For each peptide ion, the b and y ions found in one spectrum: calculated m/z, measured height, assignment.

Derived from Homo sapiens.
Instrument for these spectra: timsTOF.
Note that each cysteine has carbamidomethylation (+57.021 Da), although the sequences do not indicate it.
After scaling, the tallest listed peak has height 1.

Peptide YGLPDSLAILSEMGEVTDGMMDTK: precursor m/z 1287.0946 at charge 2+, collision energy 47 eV
494.228,"0.44" [y4] | 546.256,"1.00" [b5] | 682.290,"0.65" [y6] | 746.372,"0.41" [b7]
797.317,"0.52" [y7] | 817.409,"0.52" [b8] | 898.365,"0.42" [y8] | 930.493,"0.46" [b9]
997.433,"0.88" [y9] | 1043.577,"0.41" [b10] | 1126.475,"0.95" [y10] | 1130.609,"0.30" [b11]
1183.497,"0.41" [y11] | 1259.652,"0.35" [b12] | 1314.537,"0.45" [y12] | 1530.612,"0.23" [y14]
1576.756,"0.37" [b15]

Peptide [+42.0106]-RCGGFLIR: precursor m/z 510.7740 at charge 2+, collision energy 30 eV
288.203,"0.65" [y2] | 401.287,"0.57" [y3] | 473.193,"0.82" [b4] | 548.355,"0.95" [y4]
605.377,"0.53" [y5] | 620.261,"1.00" [b5] | 733.345,"0.55" [b6] | 822.429,"0.55" [y7]

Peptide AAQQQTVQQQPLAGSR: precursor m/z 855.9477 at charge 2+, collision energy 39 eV
319.172,"0.19" [y3] | 390.210,"0.25" [y4] | 399.199,"0.24" [b4] | 503.294,"0.17" [y5]
527.257,"0.21" [b5] | 600.346,"1.00" [y6] | 628.305,"0.26" [b6] | 727.373,"0.15" [b7]
728.405,"0.14" [y7] | 855.432,"0.16" [b8] | 856.464,"0.17" [y8] | 983.490,"0.08" [b9]
984.522,"0.12" [y9] | 1083.591,"0.18" [y10] | 1111.549,"0.52" [b10] | 1184.638,"0.10" [y11]
1312.697,"0.12" [y12] | 1321.686,"0.14" [b12] | 1392.723,"0.10" [b13] | 1440.755,"0.09" [y13]
1449.745,"0.12" [b14]

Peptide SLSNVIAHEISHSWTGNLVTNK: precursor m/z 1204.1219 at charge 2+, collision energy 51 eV
261.156,"0.61" [y2] | 574.356,"0.52" [y5] | 614.351,"1.00" [b6] | 745.420,"0.96" [y7]
846.468,"0.81" [y8] | 1119.579,"0.57" [y10]

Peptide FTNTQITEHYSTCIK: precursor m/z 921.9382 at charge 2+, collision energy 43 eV
420.228,"0.67" [y3] | 464.214,"0.43" [b4] | 521.275,"0.54" [y4] | 592.273,"0.54" [b5]
608.307,"0.36" [y5] | 705.357,"0.64" [b6] | 771.371,"0.53" [y6] | 806.404,"1.00" [b7]
908.429,"0.65" [y7] | 1037.472,"0.46" [y8] | 1072.506,"0.79" [b9] | 1138.520,"0.34" [y9]
1235.569,"0.46" [b10] | 1251.604,"0.60" [y10] | 1379.662,"0.61" [y11] | 1583.679,"0.55" [b13]

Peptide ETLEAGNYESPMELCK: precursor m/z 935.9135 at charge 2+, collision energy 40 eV
231.098,"0.35" [b2] | 307.143,"0.21" [y2] | 344.182,"0.19" [b3] | 420.228,"0.30" [y3]
473.224,"0.91" [b4] | 544.261,"0.32" [b5] | 549.270,"0.33" [y4] | 601.283,"0.31" [b6]
715.326,"0.30" [b7] | 777.363,"0.69" [y6] | 864.395,"1.00" [y7] | 878.389,"0.28" [b8]
993.438,"0.27" [y8] | 1007.432,"0.40" [b9] | 1094.464,"0.12" [b10] | 1156.501,"0.25" [y9]
1270.544,"0.20" [y10] | 1327.566,"0.14" [y11] | 1398.603,"0.21" [y12] | 1451.599,"0.24" [b13]
1527.645,"0.13" [y13] | 1564.684,"0.33" [b14]

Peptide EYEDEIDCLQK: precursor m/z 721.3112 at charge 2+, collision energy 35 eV
275.171,"0.27" [y2] | 422.156,"0.33" [b3] | 548.286,"0.33" [y4] | 663.313,"0.13" [y5]
776.397,"0.17" [y6] | 905.440,"1.00" [y7] | 1020.467,"0.23" [y8] | 1149.509,"0.12" [y9]

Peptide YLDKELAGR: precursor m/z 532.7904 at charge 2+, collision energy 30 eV
232.140,"0.16" [y2] | 277.155,"0.10" [b2] | 303.178,"0.21" [y3] | 392.182,"0.18" [b3]
416.262,"0.95" [y4] | 520.277,"0.18" [b4] | 545.304,"0.43" [y5] | 649.319,"0.12" [b5]
673.399,"0.49" [y6] | 762.403,"0.09" [b6] | 788.426,"1.00" [y7] | 833.440,"0.09" [b7]
890.462,"0.08" [b8] | 901.510,"0.22" [y8]

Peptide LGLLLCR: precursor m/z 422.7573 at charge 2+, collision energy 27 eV
335.150,"0.49" [y2] | 397.281,"0.29" [b4] | 448.234,"0.98" [y3] | 561.318,"0.93" [y4]
674.402,"1.00" [y5] | 731.423,"0.75" [y6]

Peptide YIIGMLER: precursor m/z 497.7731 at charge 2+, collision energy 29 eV
277.155,"0.11" [b2] | 417.246,"0.11" [y3] | 548.286,"0.16" [y4] | 605.308,"1.00" [y5]
718.392,"0.81" [y6] | 831.476,"0.21" [y7]

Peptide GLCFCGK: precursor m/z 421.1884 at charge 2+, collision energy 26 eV
331.143,"0.13" [b3] | 364.165,"0.28" [y3] | 511.233,"0.21" [y4] | 671.264,"1.00" [y5]
784.348,"0.35" [y6]

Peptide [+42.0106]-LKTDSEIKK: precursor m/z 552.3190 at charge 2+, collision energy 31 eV
275.208,"0.30" [y2] | 388.292,"0.62" [y3] | 500.271,"0.35" [b4] | 517.334,"0.16" [y4]
587.304,"0.10" [b5] | 604.366,"0.10" [y5] | 716.346,"1.00" [b6] | 719.393,"0.09" [y6]
829.430,"0.90" [b7] | 957.525,"0.33" [b8]

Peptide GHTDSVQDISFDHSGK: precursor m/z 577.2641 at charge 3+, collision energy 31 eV
291.166,"0.26" [y3] | 296.135,"0.40" [b3] | 389.180,"0.50" [y7^2+] | 411.162,"0.50" [b4]
420.678,"0.39" [b8^2+] | 428.225,"0.83" [y4] | 445.722,"0.58" [y8^2+] | 477.220,"0.60" [b9^2+]
498.194,"0.30" [b5] | 503.235,"0.50" [y9^2+] | 520.736,"0.33" [b10^2+] | 543.252,"0.46" [y5]
567.265,"0.50" [y10^2+] | 597.263,"1.00" [b6] | 690.321,"0.92" [y6] | 717.828,"0.31" [y13^2+]
725.321,"0.45" [b7] | 768.352,"0.45" [y14^2+] | 777.353,"0.45" [y7] | 840.348,"0.57" [b8]
890.437,"0.61" [y8] | 953.432,"0.24" [b9] | 1005.464,"0.33" [y9] | 1040.464,"0.26" [b10]
1133.522,"0.20" [y10] | 1302.560,"0.25" [b12]

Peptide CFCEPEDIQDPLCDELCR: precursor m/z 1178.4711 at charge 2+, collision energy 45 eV
308.106,"1.00" [b2] | 448.234,"0.62" [y3] | 468.137,"0.60" [b3] | 577.276,"0.90" [y4]
597.180,"0.36" [b4] | 823.275,"0.56" [b6] | 852.334,"0.38" [y6] | 938.302,"0.38" [b7]
1051.386,"0.31" [b8] | 1062.471,"0.37" [y8] | 1177.498,"0.81" [y9] | 1179.445,"0.88" [b9]
1294.471,"0.42" [b10] | 1305.556,"0.55" [y10] | 1418.640,"0.41" [y11]